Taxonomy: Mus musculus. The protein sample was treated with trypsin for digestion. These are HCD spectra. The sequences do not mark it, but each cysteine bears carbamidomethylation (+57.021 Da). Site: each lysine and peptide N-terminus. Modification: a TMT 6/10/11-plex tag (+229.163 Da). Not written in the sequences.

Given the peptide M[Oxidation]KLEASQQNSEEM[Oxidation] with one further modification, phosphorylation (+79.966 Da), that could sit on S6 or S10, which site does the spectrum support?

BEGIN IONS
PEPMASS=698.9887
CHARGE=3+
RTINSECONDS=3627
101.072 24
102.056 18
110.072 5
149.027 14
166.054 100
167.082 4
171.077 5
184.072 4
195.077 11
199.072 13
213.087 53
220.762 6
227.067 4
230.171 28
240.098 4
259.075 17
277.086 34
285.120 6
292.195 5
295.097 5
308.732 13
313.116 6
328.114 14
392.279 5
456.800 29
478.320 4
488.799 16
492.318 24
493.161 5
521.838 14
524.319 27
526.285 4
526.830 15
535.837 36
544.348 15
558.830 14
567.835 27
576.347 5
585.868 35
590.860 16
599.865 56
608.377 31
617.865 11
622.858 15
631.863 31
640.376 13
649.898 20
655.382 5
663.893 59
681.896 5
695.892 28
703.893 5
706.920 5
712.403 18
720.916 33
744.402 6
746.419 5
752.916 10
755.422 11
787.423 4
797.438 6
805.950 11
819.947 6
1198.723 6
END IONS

Agreement with b6(2+) at 567.835, b7(2+) at 631.863 and b8(2+) at 695.892 is found for S10 but not for S6. With the modification at S10, the peptide reads M[Oxidation]KLEASQQNS[Phospho]EEM[Oxidation].

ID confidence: firm, 99%
Fragment matches: 101.072 -> Q immonium; 102.056 -> E immonium; 166.054 -> y1; 230.171 -> cleaved tag; 277.086 -> y2-18; 295.097 -> y2; 488.799 -> b4(2+); 493.161 -> y4-98; 524.319 -> b5(2+); 558.830 -> b6-18(2+); 567.835 -> b6(2+); 622.858 -> b7-18(2+); 631.863 -> b7(2+); 695.892 -> b8(2+); 744.402 -> b9-17(2+); 752.916 -> b9(2+); 787.423 -> b10-98(2+); 1198.723 -> b7-64